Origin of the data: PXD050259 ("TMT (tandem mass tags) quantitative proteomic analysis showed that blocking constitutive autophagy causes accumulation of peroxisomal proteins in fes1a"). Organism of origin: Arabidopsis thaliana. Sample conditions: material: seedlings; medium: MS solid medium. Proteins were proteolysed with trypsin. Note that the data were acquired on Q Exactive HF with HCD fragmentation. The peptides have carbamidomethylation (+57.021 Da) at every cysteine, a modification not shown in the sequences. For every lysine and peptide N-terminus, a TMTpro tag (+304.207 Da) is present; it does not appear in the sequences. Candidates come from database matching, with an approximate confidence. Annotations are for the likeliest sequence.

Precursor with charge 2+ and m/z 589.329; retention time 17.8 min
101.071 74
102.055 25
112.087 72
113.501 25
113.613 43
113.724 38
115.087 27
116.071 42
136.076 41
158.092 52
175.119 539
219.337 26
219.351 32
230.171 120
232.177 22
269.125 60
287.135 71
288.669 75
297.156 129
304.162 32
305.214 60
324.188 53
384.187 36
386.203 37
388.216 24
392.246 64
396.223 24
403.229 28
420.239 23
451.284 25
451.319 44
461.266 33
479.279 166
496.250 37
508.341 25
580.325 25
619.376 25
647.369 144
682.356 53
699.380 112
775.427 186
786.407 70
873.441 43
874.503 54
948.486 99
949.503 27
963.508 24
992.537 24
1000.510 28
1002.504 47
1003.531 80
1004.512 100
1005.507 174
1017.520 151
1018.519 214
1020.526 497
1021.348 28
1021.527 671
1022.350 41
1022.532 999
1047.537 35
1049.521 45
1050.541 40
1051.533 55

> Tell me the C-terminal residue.
That is arginine (R).

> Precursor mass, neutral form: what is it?
First m/z − 1.00728, then × 2: 1176.643 Da.

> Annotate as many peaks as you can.
y1 = 175.119 | b5 = 775.427 | b2 = 479.279 | b4 = 647.369 | int PAQ = 297.156 | y6 = 699.380 | b7 = 1003.531 | immonium Q = 101.071 | immonium R-NH3 = 112.087 | y2-NH3 = 287.135 | y7 = 786.407 | b1 = 392.246 | whole tag = 305.214 | b6 = 874.503 | y6-NH3 = 682.356 | y1-NH3 = 158.092 | y3-NH3 = 386.203 | int SPAQ = 384.187 | b2-H2O = 461.266 | y2 = 304.162 | y3 = 403.229 | a2 = 451.284 | precursor-H2O^2+ = 580.325 | immonium E = 102.055 | a4 = 619.376 | int PAQV = 396.223

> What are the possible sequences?
SSPAQVER, 99%

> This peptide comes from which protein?
ATP-dependent Clp protease proteolytic subunit-related protein 3, chloroplastic (CLPR3, Q8L770), residues 99 to 106 (not unique: other genes encoding it, 3).